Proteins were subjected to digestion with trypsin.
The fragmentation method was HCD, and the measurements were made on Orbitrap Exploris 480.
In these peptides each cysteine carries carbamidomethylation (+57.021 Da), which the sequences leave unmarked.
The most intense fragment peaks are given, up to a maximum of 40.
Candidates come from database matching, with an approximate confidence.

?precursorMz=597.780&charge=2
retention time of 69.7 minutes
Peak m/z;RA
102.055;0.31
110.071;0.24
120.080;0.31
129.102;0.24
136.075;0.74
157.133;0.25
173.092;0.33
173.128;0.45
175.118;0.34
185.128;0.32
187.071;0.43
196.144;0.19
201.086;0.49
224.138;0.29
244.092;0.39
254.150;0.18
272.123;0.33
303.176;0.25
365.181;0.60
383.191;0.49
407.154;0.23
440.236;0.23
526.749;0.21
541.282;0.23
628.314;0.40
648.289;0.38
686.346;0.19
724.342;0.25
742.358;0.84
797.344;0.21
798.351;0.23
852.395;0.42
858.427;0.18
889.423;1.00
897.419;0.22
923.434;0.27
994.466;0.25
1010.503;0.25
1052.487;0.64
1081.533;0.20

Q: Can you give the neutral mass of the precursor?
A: (m/z − 1.00728) × 2 = 1193.545 Da.

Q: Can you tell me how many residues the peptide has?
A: Its length is 11 residues.

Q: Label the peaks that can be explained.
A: 175.118 (y1 +R); 724.342 (y5); 852.395 (y7 +GA); 923.434 (y8 +A); 994.466 (y9 +A); 201.086 (b2 +AE); 272.123 (b3 +A); 173.092 (a2); 102.055 (imm(E)); 120.080 (imm(F))

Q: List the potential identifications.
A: AEAAGASFEWR
Reliability: secure, 99%
Could also be: none